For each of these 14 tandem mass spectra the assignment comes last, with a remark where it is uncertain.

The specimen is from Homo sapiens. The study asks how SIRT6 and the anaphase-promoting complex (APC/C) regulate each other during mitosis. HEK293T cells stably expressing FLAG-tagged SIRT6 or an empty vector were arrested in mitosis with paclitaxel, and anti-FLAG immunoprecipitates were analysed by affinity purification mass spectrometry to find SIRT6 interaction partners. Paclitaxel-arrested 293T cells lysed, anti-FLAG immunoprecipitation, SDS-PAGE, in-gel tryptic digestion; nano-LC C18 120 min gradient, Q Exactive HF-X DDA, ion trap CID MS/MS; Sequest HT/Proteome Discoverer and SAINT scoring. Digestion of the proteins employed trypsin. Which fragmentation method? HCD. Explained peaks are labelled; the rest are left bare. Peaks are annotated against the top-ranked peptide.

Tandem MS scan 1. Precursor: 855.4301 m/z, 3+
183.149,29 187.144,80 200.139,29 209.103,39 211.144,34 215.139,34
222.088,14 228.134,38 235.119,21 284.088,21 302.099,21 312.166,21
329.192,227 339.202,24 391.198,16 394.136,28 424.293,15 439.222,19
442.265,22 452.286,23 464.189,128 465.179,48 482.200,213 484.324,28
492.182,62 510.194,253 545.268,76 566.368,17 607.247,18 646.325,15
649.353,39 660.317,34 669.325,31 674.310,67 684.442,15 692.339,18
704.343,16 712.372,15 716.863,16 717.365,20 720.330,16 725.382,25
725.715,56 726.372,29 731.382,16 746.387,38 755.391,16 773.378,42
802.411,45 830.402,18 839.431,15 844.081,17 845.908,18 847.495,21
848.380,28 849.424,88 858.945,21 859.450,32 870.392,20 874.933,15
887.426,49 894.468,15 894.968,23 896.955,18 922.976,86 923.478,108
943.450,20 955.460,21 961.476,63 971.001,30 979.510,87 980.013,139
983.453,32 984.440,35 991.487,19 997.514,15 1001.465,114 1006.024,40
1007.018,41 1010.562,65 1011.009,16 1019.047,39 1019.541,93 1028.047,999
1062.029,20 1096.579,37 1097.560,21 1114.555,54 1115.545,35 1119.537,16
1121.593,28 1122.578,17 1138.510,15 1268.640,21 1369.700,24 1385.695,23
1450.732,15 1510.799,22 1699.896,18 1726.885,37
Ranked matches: unassigned

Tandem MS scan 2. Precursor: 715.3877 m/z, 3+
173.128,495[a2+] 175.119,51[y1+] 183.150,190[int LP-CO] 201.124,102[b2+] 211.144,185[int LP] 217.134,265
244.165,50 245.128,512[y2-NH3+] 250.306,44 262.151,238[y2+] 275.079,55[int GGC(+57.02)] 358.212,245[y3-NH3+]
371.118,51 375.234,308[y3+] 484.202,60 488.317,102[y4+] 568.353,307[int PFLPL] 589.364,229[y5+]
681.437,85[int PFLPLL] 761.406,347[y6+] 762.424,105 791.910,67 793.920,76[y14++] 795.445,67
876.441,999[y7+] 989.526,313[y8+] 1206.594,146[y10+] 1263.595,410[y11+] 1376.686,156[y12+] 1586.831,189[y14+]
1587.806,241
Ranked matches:
- TVPFLPLLGGC(+57.02)IDD(+57.02)TILSR, 0.85
Mass error: +3.0 ppm; Explained intensity: 86%; Backbone bonds with an ion: 13 of 18; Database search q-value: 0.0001

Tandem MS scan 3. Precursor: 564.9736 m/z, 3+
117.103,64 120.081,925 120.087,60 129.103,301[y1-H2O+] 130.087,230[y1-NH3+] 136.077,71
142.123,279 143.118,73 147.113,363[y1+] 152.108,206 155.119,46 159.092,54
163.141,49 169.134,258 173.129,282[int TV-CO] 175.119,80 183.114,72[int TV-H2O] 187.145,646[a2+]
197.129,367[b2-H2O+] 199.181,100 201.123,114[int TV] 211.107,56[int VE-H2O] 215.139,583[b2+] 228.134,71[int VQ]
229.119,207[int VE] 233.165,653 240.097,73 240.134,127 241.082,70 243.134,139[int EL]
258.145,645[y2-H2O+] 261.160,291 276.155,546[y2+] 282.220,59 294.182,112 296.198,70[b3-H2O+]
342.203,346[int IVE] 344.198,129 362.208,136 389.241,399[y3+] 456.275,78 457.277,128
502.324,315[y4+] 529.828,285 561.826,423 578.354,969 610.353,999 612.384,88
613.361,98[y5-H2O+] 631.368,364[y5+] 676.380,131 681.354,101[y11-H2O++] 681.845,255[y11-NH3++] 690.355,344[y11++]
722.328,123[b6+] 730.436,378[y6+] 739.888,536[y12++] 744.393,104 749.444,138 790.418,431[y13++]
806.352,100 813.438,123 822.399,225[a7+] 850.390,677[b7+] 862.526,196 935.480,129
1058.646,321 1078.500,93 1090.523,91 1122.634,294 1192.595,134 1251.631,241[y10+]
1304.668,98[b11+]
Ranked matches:
- LTVQEEQIVELIEK with a sodium ion in place of a proton (+21.982 Da); the site is not settled, 0.90

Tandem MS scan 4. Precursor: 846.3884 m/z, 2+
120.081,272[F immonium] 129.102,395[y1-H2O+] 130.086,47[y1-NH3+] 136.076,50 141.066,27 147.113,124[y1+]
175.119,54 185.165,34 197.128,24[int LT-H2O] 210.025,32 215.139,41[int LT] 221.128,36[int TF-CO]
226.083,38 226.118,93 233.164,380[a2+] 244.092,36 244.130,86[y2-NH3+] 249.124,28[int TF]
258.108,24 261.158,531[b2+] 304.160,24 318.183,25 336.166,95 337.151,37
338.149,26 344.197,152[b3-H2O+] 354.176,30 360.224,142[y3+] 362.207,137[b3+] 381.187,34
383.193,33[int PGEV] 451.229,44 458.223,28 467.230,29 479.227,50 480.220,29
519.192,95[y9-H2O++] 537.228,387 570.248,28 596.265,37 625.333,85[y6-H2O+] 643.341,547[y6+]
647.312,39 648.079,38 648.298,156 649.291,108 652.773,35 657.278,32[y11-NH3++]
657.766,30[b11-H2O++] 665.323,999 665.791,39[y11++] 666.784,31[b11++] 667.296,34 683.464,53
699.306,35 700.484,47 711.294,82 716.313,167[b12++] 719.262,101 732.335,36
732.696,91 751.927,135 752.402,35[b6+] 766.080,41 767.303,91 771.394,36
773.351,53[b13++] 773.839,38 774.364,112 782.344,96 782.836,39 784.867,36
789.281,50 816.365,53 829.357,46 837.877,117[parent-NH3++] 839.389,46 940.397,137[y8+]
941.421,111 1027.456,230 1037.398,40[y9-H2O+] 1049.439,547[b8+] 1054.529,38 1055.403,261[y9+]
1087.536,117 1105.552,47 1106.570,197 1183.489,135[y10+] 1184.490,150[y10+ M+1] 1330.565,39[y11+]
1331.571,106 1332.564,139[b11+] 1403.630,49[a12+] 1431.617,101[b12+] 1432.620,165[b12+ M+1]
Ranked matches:
- FLTFKDC(+57.02)DPGEVNK, carrying a sodium ion in place of a proton (+21.982 Da) at an undetermined site, 0.90

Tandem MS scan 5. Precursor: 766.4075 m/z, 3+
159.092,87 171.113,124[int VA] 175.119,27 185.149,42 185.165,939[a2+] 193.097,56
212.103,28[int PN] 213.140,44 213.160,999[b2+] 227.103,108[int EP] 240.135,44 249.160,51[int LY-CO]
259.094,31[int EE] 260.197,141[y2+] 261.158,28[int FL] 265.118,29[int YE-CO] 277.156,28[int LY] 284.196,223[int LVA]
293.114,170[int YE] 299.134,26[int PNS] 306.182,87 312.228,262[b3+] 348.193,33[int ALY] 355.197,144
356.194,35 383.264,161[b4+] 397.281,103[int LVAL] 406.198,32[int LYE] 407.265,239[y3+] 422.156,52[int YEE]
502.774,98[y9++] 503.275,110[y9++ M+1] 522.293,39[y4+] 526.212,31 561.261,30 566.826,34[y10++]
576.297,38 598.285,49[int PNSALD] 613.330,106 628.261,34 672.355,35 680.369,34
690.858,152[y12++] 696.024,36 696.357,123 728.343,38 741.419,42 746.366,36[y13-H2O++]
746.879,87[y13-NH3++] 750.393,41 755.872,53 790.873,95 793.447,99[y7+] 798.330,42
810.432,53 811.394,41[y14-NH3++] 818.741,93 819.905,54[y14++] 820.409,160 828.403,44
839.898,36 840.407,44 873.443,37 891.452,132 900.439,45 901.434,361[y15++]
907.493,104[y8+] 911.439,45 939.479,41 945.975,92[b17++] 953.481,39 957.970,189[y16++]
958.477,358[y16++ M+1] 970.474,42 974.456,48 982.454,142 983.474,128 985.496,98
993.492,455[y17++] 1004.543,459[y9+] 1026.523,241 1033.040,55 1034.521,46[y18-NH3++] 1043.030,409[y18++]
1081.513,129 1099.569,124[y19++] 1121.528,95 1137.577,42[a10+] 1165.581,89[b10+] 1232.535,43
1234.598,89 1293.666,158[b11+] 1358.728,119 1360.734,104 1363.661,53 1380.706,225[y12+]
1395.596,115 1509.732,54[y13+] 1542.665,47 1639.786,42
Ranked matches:
- VLVALYEEPEKPNSALDFLK plus a sodium ion in place of a proton (+21.982 Da), site not determined, 0.90

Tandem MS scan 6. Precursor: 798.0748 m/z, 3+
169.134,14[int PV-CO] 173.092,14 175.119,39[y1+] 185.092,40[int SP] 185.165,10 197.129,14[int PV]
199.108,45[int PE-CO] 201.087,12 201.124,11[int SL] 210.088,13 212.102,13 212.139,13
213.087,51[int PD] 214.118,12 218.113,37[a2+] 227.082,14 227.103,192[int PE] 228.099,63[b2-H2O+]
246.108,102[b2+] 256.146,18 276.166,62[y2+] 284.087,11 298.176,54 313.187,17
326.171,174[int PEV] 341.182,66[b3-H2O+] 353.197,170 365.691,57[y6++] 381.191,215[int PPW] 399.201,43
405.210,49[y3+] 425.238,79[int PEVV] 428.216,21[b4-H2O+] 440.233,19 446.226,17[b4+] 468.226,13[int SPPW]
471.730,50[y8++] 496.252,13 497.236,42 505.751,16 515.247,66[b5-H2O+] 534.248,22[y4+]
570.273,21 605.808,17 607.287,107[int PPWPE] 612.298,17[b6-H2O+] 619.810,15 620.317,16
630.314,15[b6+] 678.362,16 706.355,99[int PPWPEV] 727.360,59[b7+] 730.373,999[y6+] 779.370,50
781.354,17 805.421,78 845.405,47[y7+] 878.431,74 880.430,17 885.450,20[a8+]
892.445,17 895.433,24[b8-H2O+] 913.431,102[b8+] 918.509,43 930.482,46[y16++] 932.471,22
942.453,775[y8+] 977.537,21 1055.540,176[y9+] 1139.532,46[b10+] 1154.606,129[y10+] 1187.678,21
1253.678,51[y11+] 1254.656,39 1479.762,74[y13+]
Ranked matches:
- (+57.02)-TSLSSPPWPEVVLPDPVEETR, 0.70

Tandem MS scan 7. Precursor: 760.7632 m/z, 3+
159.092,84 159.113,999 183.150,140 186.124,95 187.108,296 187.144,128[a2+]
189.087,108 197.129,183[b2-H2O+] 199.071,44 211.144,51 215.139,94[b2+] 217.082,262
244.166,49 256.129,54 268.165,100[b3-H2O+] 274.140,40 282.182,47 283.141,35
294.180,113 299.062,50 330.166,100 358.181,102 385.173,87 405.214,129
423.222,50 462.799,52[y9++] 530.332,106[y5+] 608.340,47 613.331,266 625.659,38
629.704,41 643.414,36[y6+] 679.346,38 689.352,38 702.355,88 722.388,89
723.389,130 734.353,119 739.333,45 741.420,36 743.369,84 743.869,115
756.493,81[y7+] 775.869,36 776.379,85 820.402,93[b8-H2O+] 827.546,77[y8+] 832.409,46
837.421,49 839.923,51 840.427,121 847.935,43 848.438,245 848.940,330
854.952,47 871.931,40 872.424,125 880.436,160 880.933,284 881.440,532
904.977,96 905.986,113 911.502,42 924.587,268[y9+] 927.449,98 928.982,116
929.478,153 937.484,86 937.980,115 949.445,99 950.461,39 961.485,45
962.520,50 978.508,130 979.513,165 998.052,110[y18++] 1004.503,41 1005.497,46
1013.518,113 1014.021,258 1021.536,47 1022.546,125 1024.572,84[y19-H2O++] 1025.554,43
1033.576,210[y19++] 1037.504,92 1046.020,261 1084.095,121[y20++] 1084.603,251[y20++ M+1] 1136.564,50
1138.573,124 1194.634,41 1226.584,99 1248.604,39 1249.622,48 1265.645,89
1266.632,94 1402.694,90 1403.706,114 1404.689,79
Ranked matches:
- ITAASQEHGLK(+57.02)YPALIGNLVK, 0.20
- ITAASQEH(+57.02)GLKYPALIGNLVK, 0.15
- ITAASQE(+57.02)HGLKYPALIGNLVK, 0.05
The site of the modification is ambiguous.

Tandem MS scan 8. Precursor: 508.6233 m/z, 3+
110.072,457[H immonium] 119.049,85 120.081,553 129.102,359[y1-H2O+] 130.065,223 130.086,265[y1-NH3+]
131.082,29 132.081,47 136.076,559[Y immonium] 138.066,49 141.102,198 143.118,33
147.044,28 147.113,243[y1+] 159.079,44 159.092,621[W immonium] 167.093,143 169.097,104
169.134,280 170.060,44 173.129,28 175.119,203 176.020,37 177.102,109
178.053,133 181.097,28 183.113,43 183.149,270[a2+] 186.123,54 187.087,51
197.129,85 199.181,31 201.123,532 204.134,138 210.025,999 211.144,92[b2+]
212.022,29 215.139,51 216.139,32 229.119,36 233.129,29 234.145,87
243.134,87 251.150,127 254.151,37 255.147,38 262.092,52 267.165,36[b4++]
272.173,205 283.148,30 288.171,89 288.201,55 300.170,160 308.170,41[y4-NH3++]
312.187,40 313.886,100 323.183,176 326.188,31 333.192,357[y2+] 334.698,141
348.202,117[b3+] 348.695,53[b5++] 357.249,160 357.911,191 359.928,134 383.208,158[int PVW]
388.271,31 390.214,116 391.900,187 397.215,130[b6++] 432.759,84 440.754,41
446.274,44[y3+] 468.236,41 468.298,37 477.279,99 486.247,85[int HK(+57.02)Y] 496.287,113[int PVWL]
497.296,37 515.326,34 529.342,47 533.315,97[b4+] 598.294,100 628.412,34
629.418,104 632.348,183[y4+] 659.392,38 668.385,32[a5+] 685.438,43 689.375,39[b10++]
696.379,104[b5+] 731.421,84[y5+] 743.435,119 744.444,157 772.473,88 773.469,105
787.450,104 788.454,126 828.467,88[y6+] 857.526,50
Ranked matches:
- PLHK(+57.02)YPVWLWK, 0.70

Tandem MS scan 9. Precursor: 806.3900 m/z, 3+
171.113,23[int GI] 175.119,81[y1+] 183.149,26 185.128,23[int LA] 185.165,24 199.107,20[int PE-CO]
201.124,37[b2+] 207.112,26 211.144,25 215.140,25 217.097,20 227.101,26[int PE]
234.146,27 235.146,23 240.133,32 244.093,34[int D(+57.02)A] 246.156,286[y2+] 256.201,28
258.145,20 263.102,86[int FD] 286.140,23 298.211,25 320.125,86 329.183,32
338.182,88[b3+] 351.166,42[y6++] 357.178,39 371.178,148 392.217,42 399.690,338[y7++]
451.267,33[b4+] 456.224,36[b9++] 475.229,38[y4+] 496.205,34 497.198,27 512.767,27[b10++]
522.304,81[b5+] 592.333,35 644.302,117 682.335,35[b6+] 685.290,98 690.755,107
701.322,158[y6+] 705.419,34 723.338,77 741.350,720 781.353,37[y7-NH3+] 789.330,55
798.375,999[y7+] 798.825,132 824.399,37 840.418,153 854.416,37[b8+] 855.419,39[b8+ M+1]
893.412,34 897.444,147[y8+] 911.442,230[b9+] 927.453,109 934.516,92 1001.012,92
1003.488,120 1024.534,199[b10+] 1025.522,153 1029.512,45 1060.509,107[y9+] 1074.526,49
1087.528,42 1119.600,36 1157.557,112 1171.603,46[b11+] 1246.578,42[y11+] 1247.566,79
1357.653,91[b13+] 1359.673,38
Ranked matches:
- SIHLAC(+57.02)TAGIFDAYVPPEGD(+57.02)AR, 0.65
- SIHLAC(+57.02)TAGIFDAYVPPE(+57.02)GDAR, 0.05
The site of the modification is ambiguous.

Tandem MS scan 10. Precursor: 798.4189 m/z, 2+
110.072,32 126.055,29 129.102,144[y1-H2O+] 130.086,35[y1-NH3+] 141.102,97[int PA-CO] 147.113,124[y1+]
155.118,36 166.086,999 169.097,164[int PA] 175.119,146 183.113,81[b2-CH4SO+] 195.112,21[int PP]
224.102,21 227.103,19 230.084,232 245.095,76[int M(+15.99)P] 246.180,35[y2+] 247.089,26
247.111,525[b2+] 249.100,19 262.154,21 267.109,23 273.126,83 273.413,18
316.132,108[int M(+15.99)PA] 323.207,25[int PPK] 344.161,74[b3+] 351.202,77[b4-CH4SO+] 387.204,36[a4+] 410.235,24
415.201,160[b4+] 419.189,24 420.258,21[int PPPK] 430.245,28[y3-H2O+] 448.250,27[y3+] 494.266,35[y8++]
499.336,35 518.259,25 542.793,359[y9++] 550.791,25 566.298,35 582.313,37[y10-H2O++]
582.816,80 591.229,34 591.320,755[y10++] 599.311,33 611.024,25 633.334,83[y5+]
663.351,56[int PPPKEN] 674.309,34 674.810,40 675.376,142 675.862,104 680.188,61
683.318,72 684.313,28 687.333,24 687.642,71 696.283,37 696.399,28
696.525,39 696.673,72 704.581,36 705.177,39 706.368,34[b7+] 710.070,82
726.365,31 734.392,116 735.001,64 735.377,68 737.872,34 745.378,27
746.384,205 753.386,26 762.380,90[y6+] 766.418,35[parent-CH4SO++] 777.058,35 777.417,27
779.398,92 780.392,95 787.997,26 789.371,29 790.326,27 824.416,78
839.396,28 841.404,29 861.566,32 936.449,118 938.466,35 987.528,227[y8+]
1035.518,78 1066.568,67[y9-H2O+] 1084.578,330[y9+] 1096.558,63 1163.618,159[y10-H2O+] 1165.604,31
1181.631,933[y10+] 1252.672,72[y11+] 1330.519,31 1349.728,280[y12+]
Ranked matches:
- VM(+15.99)PAPPPKENAW(+15.99)VK, 0.90
Mass error: +3.4 ppm; Explained intensity: 55%; Backbone bonds with an ion: 11 of 13; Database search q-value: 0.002

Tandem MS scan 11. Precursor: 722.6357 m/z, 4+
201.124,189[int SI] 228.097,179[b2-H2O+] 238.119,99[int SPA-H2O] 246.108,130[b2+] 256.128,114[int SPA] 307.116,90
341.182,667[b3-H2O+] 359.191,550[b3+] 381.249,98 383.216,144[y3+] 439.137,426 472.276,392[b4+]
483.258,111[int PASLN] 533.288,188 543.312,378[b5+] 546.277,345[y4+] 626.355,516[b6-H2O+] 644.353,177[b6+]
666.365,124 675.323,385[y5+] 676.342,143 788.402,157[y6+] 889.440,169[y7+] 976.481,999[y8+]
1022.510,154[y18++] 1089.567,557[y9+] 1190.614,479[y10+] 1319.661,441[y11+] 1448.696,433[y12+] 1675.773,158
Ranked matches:
- (+57.02)-TSIIATISPASLNLEETLSTLEYAHR, 0.75

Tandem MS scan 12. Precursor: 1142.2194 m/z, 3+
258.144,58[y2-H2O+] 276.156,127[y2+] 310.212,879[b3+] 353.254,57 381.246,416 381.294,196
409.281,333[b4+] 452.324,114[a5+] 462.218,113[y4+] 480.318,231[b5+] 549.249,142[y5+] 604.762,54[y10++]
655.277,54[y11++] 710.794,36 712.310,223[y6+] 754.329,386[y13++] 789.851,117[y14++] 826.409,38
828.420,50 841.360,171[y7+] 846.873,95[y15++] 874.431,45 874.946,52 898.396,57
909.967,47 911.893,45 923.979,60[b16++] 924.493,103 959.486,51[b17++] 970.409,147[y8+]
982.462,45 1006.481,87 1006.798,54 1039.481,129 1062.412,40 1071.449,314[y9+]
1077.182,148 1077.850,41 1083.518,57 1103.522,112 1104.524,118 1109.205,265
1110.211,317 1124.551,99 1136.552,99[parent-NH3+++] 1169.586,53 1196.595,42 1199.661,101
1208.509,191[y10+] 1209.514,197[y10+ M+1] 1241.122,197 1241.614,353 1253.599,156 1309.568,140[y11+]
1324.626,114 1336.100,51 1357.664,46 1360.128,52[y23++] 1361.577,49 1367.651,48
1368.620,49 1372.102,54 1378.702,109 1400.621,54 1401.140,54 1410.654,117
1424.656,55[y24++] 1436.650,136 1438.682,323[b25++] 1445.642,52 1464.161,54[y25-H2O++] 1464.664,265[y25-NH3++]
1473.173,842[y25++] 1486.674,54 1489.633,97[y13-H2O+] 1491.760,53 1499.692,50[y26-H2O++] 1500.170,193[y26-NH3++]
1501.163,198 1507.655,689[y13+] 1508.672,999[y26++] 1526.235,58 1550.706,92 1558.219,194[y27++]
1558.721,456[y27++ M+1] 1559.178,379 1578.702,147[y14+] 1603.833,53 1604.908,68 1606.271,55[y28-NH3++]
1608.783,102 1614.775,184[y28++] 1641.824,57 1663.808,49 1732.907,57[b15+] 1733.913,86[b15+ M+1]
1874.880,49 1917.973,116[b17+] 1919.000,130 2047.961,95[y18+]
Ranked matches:
- VPLVAPED(+57.02)LRDDIIENAPTTHTEEYSGEEK, 0.20
- VPLVAPEDLRD(+57.02)DIIENAPTTHTEEYSGEEK, 0.20
- VPLVAPEDLRDD(+57.02)IIENAPTTHTEEYSGEEK, 0.20
- VPLVAPEDLRDDIIE(+57.02)NAPTTHTEEYSGEEK, 0.15
The site of the modification is ambiguous.

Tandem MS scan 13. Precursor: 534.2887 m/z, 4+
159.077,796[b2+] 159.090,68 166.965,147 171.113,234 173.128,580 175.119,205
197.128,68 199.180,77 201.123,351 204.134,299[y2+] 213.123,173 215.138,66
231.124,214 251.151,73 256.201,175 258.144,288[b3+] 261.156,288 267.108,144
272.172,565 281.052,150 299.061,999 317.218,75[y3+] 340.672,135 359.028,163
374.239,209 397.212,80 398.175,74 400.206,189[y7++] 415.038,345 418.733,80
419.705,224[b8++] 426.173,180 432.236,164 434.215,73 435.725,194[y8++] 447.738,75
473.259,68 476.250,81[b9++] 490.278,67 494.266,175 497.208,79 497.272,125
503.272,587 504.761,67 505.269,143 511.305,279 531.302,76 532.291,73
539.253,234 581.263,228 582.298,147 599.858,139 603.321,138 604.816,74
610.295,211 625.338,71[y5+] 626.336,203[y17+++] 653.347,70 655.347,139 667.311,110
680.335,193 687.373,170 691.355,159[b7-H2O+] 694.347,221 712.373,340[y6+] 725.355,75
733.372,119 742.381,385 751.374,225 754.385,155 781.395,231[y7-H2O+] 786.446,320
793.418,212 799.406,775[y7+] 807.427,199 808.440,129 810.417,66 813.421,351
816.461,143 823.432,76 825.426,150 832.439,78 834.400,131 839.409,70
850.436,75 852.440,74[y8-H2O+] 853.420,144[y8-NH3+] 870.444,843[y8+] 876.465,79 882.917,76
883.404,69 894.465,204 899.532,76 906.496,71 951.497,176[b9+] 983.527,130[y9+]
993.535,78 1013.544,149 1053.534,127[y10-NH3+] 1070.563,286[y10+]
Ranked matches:
- SAVADKHELLSLASSNH(+57.02)LGK, 0.55
- SAVADKHELLSLASSNHLGK(+57.02), 0.20
The site of the modification is ambiguous.

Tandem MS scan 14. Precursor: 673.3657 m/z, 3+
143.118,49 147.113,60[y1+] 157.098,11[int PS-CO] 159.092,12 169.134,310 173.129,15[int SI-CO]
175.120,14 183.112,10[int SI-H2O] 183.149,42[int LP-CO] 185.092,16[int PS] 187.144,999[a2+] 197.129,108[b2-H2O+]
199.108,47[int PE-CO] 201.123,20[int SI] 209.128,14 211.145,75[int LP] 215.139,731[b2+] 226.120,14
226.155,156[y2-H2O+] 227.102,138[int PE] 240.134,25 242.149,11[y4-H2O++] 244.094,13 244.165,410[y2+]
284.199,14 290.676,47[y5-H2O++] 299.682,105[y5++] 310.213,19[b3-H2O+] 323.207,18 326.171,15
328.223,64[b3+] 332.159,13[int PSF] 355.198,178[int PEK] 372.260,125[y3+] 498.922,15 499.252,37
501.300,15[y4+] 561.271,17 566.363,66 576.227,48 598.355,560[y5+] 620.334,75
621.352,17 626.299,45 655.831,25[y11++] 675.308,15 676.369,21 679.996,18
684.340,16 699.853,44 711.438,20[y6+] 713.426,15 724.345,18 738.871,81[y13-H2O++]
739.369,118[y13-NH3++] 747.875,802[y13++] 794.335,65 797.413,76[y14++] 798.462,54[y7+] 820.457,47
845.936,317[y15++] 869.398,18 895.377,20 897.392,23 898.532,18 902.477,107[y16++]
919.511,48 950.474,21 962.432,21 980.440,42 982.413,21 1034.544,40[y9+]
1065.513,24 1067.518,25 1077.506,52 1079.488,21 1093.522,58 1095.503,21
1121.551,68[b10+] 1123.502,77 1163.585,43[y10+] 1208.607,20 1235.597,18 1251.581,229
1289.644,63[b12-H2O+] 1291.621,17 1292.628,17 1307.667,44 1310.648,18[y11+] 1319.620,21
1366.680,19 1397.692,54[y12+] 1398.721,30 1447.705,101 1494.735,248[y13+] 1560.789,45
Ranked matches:
- TLLPVPSFEDVSIPEKPK and a sodium ion in place of a proton (+21.982 Da), position not fixed by the fragments, 0.90